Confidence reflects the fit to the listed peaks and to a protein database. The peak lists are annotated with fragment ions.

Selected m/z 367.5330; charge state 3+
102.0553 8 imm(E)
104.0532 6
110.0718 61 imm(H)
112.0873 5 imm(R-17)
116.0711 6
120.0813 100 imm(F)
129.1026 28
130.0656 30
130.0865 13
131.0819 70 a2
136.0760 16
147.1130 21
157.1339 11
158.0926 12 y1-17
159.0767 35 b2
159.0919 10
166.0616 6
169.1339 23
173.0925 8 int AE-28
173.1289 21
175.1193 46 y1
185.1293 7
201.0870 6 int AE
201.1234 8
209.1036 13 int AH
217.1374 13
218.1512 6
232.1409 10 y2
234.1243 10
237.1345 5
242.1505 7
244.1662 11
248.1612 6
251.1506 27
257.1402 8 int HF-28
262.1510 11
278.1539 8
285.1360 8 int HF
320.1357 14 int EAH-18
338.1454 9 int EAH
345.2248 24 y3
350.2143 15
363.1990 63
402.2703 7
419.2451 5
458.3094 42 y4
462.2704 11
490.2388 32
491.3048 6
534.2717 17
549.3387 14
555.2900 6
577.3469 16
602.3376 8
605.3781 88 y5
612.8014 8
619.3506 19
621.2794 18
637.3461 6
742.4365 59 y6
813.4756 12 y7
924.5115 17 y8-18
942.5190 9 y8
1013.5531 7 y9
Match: SAEAHFILGR
Posterior probability: 0.99
PTMs: none
Chemical formula: C49H77N15O14
Precursor mass error: -0.2 ppm
Share of listed intensity explained: 54%
Cleavages seen: 9 of 9
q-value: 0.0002
Neutral mass: 1099.577 Da

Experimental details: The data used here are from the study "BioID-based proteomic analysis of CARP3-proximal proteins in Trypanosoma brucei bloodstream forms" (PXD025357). This one is from Trypanosoma brucei. Sample conditions: material: cells; time: bloodstream form. Cleaved with trypsin. MS/MS acquired on Q Exactive. Peaks come from MaxQuant's processed lists, in which most multiply charged fragments are given as 1+.